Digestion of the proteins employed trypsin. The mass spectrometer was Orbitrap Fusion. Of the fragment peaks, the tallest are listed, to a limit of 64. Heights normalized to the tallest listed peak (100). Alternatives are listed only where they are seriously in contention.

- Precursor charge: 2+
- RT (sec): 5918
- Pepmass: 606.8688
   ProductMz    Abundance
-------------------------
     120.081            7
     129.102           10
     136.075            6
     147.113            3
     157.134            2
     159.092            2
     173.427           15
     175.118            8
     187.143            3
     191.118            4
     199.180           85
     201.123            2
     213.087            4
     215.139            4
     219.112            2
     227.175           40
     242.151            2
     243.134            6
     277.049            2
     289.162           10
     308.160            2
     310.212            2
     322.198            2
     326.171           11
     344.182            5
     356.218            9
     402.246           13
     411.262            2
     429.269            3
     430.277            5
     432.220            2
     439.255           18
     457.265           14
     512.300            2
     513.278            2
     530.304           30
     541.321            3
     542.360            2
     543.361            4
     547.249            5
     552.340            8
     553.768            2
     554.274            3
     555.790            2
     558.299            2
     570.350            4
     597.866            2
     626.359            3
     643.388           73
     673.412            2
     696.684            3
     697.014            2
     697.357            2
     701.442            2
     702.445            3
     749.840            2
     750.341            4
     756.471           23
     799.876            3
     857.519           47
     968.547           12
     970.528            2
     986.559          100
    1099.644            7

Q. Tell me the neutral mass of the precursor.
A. 1211.723 Da, where the mass equals 2 times (m/z − 1.00728).

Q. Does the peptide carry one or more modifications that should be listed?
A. Nope.

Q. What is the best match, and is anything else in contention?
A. IIETIIQINR (99%)

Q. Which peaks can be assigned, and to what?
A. y8 at 986.559, a2 at 199.180, y5 at 643.388, y7 at 857.519, b2 at 227.175, y4 at 530.304, y6 at 756.471, b4-18 at 439.255, b4 at 457.265, y3 at 402.246, y8-18 at 968.547, int IET-18 at 326.171, y2 at 289.162, b3 at 356.218, b5-18 at 552.340, y1 at 175.118, y9 at 1099.644, int IE at 243.134, int IET at 344.182, b5 at 570.350, int TI at 215.139, y9-18^2 at 541.321, a4 at 429.269, int TI-28 at 187.143, y5-17 at 626.359, int IQ at 242.151, y4-17 at 513.278, prec-18^2 at 597.866, y5^2 at 322.198

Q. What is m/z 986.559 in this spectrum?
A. Assignment for m/z 986.559: y8, i.e. the last 8 residues (ETIIQINR), charge 1+.